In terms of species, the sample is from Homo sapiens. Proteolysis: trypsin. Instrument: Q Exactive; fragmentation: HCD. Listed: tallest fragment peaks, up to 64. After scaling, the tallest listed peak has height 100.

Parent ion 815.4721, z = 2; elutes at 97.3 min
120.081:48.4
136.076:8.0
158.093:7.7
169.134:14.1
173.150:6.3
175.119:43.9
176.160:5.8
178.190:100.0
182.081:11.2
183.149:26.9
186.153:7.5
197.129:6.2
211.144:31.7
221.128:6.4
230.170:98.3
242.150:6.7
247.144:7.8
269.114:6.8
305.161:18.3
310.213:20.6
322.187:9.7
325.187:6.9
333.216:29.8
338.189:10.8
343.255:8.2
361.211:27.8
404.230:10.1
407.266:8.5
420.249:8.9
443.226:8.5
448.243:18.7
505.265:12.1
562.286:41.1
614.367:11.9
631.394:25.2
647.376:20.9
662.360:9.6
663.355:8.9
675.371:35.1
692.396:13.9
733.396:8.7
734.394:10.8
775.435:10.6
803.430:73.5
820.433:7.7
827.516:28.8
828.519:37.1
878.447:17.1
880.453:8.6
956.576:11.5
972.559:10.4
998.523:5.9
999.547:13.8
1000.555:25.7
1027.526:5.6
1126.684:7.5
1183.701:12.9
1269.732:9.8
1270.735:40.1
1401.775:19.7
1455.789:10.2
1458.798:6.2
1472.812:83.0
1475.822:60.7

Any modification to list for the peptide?
Yes. Modification(s): a TMT 6/10/11-plex tag on the N-terminus.

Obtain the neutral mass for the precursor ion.
The expression (m/z − 1.00728) × 2 evaluates to 1628.930 Da.

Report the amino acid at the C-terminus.
R, that is, arginine.

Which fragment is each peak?
175.119 [y1+]; 322.187 [y2+]; 631.394 [y5+]; 827.516 [y7+]; 1269.732 [y12+]; 361.211 [b1+]; 448.243 [b2+]; 505.265 [b3+]; 562.286 [b4+]; 675.371 [b5+]; 803.430 [b6+]; 999.547 [b8+]; 158.093 [y1-NH3+]; 305.161 [y2-NH3+]; 404.230 [y3-NH3+]; 614.367 [y5-NH3+]; 333.216 [a1+]; 420.249 [a2+]; 647.376 [a5+]; 775.435 [a6+]; 310.213 [int. VPI]; 325.187 [int. QPV]; 407.266 [int. PVPI]; 120.081 [immonium F]; 230.170 [tag ion]

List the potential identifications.
[TMT6plex]-MSGGLQPVPIVFR (confidence 0.99)

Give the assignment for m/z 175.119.
m/z 175.119 is identified as y1+, representing the last residue (R), charge 1+.

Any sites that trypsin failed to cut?
None present.

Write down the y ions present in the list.
y1, y2, y5, y7 and y12.